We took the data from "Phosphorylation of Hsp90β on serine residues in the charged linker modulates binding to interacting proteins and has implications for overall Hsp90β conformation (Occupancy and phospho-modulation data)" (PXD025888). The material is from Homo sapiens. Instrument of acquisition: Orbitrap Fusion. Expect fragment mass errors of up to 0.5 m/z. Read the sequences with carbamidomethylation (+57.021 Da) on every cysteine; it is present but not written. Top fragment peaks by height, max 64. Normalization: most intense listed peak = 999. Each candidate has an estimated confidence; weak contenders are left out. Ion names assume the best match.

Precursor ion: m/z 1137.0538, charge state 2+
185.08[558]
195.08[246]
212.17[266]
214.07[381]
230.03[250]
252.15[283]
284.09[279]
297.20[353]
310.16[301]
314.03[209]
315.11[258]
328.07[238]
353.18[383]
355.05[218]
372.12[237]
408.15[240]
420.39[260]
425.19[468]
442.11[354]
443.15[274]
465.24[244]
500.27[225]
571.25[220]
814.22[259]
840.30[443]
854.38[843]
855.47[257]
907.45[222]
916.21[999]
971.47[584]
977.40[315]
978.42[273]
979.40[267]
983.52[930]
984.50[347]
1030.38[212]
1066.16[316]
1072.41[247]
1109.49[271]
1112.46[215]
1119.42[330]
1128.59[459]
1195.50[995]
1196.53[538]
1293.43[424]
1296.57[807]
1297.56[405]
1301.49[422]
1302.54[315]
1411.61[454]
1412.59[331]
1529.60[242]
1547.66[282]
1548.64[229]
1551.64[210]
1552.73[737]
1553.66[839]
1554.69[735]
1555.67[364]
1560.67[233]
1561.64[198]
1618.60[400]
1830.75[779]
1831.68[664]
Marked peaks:
- 185.08: y_1
- 214.07: b_3
- 297.20: b_4-H2O
- 315.11: b_4
- 353.18: y_3
- 425.19: b_5-H2O
- 443.15: b_5
- 500.27: y_4
- 571.25: y_5
- 854.38: y_7
- 855.47: y_7 isotope
- 916.21: y_16++
- 977.40: b_10
- 983.52: y_8
- 984.50: y_8 isotope
- 1030.38: y_18++
- 1066.16: y_19++
- 1195.50: y_10
- 1196.53: y_10 isotope
- 1296.57: y_11
- 1297.56: y_11 isotope
- 1411.61: y_12
- 1412.59: y_12 isotope
- 1547.66: y_13
- 1548.64: y_13 isotope
- 1618.60: y_14
- 1830.75: y_16
- 1831.68: y_16 isotope
Top hit: AAATQPDAK(+8)DTPDEPWAFPAR(+10)
Probability: 99%
Also possible: n/a
PTMs: a heavy SILAC label on K9 and a heavy SILAC label on R21; Chemical formula: C88[13C]12H147N21[15N]6O33; Source protein: Staphylococcal nuclease domain-containing protein 1 (SND1, Q7KZF4); Protein positions: 63-83; Residues the ladder does not order: P6-D7, P12-D13, P15-W16, P19-A20